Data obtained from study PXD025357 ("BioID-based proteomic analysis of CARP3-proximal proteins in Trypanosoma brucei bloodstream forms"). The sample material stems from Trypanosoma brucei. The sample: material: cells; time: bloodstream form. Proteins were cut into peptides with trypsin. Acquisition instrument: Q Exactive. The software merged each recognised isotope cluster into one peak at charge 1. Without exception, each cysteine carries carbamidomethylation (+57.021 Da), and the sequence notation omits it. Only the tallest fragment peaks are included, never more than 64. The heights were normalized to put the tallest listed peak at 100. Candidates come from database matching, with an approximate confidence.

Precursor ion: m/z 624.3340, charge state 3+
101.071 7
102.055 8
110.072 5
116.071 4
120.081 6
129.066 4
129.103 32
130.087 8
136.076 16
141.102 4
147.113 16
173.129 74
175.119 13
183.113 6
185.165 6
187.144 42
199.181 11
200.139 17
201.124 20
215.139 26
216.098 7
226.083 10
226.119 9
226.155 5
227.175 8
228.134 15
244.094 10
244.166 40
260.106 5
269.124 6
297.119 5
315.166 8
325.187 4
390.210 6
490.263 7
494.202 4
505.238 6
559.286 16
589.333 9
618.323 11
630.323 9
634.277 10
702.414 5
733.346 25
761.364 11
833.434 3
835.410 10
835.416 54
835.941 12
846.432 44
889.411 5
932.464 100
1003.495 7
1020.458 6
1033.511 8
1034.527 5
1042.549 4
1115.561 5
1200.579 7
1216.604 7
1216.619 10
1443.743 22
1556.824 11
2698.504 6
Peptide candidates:
#1 SLNINLTTEEREQVPK: 90%
Mods: none
Elemental formula: C79H135N23O29
Calculated monoisotopic mass: 1869.9796 Da
Precursor mass error: +0.3 ppm
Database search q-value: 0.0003
Protein match: Elongation factor 2 (Tb10.70.2650, Q38BE4)
Location: 300-315
Protein's organism: Trypanosoma brucei
Fragment annotation:
147.113  y1
244.166  y2
1216.619  y10
1443.743  y12
1556.824  y13
835.941  y14 2+
201.124  b2
315.166  b3
1115.561  b10
129.103  y1-H2O
130.087  y1-NH3
226.155  y2-H2O
183.113  b2-H2O
173.129  a2
325.187  internal-QVP
101.071  imm. Q
102.055  imm. E